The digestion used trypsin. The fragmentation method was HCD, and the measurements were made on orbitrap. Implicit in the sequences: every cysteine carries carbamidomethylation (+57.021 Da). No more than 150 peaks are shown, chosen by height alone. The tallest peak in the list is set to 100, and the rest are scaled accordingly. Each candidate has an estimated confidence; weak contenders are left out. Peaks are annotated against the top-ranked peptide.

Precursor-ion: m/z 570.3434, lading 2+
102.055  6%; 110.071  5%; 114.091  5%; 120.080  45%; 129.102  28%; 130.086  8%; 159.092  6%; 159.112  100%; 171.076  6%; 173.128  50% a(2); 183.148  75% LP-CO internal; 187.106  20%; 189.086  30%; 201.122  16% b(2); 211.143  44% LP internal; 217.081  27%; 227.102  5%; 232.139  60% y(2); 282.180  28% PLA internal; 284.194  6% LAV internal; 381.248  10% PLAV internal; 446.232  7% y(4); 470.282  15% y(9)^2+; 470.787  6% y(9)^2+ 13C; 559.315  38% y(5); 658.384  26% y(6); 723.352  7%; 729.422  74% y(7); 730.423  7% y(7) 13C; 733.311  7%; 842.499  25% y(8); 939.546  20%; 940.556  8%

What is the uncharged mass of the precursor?
1138.672 Da; that is (m/z − 1.00728) times 2.

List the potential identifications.
SLPLAVLVDGR (prob. 99%)